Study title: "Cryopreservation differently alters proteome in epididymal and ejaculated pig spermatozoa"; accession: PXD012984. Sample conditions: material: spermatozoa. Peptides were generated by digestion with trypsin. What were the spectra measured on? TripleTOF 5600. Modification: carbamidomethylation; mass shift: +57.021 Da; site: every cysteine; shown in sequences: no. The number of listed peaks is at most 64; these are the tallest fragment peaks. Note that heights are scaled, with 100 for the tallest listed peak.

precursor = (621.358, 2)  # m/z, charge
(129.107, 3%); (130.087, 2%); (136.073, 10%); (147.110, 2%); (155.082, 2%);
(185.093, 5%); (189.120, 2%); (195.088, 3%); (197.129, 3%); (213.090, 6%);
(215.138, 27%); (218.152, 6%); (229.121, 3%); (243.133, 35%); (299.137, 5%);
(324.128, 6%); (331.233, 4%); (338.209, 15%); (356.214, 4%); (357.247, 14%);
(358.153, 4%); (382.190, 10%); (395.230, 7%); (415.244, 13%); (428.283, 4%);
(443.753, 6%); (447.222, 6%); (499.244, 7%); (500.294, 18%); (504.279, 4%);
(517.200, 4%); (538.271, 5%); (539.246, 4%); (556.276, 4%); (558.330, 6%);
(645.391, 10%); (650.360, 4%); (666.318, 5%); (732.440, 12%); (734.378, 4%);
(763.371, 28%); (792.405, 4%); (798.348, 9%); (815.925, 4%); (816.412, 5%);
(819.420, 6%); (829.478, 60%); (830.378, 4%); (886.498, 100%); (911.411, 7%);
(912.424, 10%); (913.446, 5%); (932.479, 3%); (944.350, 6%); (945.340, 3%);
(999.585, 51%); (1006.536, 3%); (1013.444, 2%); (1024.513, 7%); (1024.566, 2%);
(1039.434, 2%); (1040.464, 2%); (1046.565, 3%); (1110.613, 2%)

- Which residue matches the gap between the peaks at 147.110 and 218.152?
  That is a gap of 71.042, so it matches alanine (A) (residue mass 71.037).

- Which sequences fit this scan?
  ELLGPSNSLIAK
Match confidence: near certain

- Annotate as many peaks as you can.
  130.09 y1-NH3; 147.11 y1; 155.08 int GP; 185.09 int PS; 215.14 a2; 218.15 y2; 243.13 b2; 299.14 int PSN; 331.23 y3; 338.21 b3-H2O; 356.21 b3; 395.23 b4-H2O; 415.24 y8++; 443.75 y9++; 500.29 y10++; 645.39 y6; 829.48 y8; 886.50 y9; 999.59 y10; 1024.57 b10

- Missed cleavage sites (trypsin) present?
  Zero.

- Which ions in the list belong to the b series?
  b2, b3 and b10.

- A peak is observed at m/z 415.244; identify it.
  mz=415.244; ion=y8++; description=the last 8 residues (PSNSLIAK), charge 2+

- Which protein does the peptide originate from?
  Nucleoside diphosphate kinase homolog 5 (NME5, A0A4X1V592), residues 177 to 188 (shared; other genes: 1).